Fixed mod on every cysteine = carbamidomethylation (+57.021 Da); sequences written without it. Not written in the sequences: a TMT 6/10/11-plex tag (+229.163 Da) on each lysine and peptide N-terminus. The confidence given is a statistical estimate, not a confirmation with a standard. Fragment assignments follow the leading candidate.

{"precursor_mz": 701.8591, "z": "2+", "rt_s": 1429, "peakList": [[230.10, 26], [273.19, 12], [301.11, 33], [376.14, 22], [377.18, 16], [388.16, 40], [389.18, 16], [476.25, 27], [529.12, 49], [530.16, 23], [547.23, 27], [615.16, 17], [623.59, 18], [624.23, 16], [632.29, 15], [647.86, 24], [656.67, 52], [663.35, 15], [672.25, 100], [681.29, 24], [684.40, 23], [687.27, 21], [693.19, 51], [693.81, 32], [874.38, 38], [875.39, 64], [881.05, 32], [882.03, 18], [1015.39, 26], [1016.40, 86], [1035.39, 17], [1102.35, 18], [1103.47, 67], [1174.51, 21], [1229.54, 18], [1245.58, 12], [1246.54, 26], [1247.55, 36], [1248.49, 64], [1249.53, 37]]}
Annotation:
529.12,y4
1015.39,y8
1102.35,y9
301.11,b1
388.16,b2
632.29,b4
874.38,b6
1016.40,b7-H2O
273.19,a1
693.19,precursor-H2O++
693.81,precursor-NH3++
530.16,y4 iso1
Match: ASPFLECHGR
Match probability: 90%
Next best: SAPFIECHGR (confidence 5%)
Another sequence also explains some of the peaks.
Elemental formula: C58[13C]4H96N17[15N]O17S
Mass error: +0.7 ppm
Intensity explained: 33%
From protein: Collagen alpha-3(IV) chain (COL4A3, Q01955)
Taxon: Homo sapiens
Observed mass: 1401.704 Da
Stretches of unproven order: P3-F4, L5-E6, C7-R10

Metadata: The sample material stems from Homo sapiens. Digestion enzyme: trypsin. The instrument was Orbitrap Fusion, and the fragmentation method was CID. Fragment masses are of low resolution, good to about 0.5 m/z.